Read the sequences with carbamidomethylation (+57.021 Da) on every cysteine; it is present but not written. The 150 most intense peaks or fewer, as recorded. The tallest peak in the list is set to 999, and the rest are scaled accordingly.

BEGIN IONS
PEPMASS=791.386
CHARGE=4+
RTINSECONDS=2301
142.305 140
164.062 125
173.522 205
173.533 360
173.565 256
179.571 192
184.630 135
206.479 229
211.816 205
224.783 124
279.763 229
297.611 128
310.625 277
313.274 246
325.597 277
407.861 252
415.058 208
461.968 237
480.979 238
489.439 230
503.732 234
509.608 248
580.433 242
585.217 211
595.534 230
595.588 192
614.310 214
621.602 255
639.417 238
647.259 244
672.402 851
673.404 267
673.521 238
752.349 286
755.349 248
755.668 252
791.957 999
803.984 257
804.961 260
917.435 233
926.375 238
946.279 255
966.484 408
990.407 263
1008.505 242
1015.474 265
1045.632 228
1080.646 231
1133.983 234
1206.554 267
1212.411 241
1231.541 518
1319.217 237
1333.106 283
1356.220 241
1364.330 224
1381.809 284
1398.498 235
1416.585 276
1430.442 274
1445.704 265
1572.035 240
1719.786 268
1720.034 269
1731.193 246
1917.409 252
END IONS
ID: RPNWDSM(+15.99)SLQPFNKDFYNPHPTVLSR - low
Measured neutral mass: 3161.515 Da
Peak labels: y(6) at 672.402, y(12) at 1445.704, y(16)(2+) at 966.484, y(25)(4+) at 752.349, b(8) at 990.407, b(10) at 1231.541, y(6) 13C at 673.404

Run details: Digestion enzyme: trypsin. Data acquired on Orbitrap Fusion.